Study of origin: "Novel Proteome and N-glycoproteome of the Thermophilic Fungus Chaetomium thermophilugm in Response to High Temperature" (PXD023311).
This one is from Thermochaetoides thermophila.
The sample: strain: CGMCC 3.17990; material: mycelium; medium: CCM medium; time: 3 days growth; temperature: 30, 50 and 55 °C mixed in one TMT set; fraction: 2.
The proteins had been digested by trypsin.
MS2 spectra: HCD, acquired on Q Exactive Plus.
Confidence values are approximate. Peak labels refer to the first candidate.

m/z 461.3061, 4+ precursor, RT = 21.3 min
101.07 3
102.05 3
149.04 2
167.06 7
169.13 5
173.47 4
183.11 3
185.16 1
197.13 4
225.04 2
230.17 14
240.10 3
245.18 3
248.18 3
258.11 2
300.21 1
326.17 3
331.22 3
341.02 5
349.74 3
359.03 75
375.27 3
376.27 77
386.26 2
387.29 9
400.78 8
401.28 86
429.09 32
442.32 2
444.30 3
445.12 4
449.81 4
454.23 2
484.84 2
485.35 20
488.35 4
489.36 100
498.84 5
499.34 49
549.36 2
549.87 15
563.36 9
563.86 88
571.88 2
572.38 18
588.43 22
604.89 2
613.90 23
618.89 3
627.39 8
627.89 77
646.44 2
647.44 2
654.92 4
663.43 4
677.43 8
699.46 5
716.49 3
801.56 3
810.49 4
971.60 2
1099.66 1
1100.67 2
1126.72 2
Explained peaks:
376.27	y1 +K[+229.1629]
489.36	y2 +L
245.18	y2^2
588.43	y3 +V
716.49	y4 +Q
331.22	b1 +[+229.1629]-T
444.30	b2 +L
801.56	b3 +K[+229.1629]
401.28	b3^2
449.81	b4^2 +P
499.34	b5^2 +V
1126.72	b6 +E
563.86	b6^2
627.89	b7^2 +Q
677.43	b8^2 +V
699.46	y4-NH3
618.89	b7-H2O^2
169.13	internal PV-CO
197.13	internal PV
240.10	internal EQ-H2O
258.11	internal EQ
326.17	internal PVE
454.23	internal PVEQ
101.07	immonium Q
102.05	immonium E
230.17	whole tag
Best match: [+229.1629]-TLK[+229.1629]PVEQVLK[+229.1629]
Est. probability: 99%
Mods: a TMT 6/10/11-plex tag on the N-terminus, a TMT 6/10/11-plex tag on K3 and a TMT 6/10/11-plex tag on K10 | Calculated monoisotopic mass: 1841.1959 Da | Matched intensity: 66% | Cleavages seen: 9 of 9 | Protein match: Endoplasmic reticulum chaperone BiP (CTHT_0044200, G0S916) | Taxon: Chaetomium thermophilum